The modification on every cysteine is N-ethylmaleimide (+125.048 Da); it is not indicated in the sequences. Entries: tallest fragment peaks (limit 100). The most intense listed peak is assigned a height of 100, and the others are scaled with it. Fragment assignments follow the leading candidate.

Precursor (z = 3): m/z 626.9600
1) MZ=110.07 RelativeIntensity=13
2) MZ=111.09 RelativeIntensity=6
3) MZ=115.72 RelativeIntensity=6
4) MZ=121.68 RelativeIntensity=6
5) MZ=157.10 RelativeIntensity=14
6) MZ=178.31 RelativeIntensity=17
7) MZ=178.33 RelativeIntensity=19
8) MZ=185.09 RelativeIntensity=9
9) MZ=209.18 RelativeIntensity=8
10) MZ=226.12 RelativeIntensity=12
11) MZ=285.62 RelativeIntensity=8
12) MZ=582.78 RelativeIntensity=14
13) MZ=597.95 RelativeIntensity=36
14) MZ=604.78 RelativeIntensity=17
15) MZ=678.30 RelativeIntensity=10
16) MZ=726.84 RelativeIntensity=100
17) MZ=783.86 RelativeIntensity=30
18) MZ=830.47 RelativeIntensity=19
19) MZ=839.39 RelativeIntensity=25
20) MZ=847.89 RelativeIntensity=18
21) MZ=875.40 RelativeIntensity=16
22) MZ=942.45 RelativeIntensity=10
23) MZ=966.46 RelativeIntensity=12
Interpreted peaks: {"H immonium": 110.07, "a2": 157.10, "b2": 185.09, "PQ internal": 226.12, "y16³⁺": 597.95, "y11²⁺": 604.78, "y13²⁺": 726.84, "y14²⁺": 783.86, "y15-NH3²⁺": 839.39, "y15²⁺": 847.89, "y9": 966.46}
Top candidate: SPQNPFNQAHMAHNASK
ID confidence: 0.90
PTMs: none
Precursor mass error: -0.5 ppm
Backbone bonds with an ion: 6 of 16
Neutral mass: 1877.858 Da

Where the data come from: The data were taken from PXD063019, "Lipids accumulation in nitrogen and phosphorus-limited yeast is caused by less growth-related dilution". Species listed for the study: Yarrowia lipolytica and Rhodotorula toruloides. Sample details: strain: IFO0880; material: cells; method: label-free data-dependent acquisition, Orbitrap Fusion Lumos. Cleaved with trypsin. Fragmentation type: HCD.